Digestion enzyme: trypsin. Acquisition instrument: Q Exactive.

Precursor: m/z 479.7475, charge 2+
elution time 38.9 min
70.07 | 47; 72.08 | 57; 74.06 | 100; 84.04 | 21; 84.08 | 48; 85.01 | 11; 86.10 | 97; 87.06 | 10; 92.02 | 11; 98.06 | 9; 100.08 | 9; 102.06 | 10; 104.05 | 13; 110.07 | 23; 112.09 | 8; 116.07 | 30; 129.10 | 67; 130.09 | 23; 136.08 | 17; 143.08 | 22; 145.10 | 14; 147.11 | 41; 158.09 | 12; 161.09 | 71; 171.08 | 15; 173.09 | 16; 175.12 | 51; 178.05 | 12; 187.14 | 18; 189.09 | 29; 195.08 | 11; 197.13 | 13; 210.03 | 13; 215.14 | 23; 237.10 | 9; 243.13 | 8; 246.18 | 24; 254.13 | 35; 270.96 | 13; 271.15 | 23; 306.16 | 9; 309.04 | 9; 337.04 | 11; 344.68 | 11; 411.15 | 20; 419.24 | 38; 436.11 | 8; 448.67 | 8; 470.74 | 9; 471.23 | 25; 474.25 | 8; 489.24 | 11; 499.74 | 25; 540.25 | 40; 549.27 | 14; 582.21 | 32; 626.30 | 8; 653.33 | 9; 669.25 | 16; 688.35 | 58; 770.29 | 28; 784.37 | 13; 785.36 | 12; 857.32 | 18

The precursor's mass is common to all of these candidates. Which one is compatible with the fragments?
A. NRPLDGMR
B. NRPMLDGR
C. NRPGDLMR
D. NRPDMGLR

C, sequence NRPGDLMR.

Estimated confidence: good
Fragment assignments:
175.12 → y1
306.16 → y2
419.24 → y3
688.35 → y6
344.68 → y6^2
271.15 → b2
540.25 → b5
653.33 → b6
784.37 → b7
158.09 → y1-NH3
254.13 → b2-NH3
87.06 → a1
470.74 → parent-H2O^2
471.23 → parent-NH3^2
70.07 → immonium P
86.10 → immonium L/I
104.05 → immonium M
112.09 → immonium R-NH3